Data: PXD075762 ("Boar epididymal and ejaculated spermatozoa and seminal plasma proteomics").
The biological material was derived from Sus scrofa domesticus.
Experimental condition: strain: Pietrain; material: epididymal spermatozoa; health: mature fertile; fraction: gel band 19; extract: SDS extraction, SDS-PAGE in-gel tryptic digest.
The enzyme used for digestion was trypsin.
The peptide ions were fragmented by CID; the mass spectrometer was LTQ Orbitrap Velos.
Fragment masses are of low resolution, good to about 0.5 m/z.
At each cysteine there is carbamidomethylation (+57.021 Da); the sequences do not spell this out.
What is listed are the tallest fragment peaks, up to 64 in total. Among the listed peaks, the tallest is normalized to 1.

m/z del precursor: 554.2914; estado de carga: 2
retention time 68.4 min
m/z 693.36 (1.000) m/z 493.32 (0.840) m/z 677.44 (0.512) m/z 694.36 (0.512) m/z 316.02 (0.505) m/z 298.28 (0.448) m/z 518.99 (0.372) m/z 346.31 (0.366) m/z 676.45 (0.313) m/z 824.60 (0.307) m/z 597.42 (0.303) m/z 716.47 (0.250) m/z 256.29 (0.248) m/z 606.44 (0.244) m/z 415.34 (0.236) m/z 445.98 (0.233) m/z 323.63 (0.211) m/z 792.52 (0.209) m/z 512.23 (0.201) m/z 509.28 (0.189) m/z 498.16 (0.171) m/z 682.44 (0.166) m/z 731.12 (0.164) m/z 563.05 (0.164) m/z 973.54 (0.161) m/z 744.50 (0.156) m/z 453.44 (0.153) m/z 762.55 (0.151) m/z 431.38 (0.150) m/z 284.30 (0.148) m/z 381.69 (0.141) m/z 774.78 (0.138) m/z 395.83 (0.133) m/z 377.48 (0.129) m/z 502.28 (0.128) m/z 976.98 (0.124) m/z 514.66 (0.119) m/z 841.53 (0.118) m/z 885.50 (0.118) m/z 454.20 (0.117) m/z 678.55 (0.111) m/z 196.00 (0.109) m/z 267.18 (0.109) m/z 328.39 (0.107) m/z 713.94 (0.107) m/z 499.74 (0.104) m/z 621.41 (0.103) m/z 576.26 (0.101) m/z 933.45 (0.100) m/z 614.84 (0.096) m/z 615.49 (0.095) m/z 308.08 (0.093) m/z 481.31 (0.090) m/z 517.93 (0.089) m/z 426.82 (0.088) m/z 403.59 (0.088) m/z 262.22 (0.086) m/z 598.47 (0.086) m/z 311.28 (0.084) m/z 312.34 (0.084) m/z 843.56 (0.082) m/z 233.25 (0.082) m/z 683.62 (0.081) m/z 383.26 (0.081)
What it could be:
1) DSLVSLFGNR, 99%
Mods: none | Molecular formula: C48H78N14O16 | Monoisotopic mass: 1106.5720 Da | Mass error: -3.4 ppm | Cleavages seen: 7 of 9 | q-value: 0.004 | Source protein: Peroxiredoxin-5 (PRDX5, A0A8D0VPF4) | Protein positions: 123-132 | Protein's organism: Sus scrofa | Neutral mass: 1106.568 Da | Order taken from the database: D1-S2, G8-N9
Assigned peaks:
y3: 346.31
y4: 493.32
y5: 606.44
y6: 693.36
y7: 792.52
y8^2+: 453.44
b4: 415.34
b5: 502.28
b6: 615.49
b7: 762.55
b9: 933.45
y6-17: 676.45
b3-18: 298.28
b6-18: 597.42
b7-18: 744.50
b6-18 13C: 598.47
y6 13C: 694.36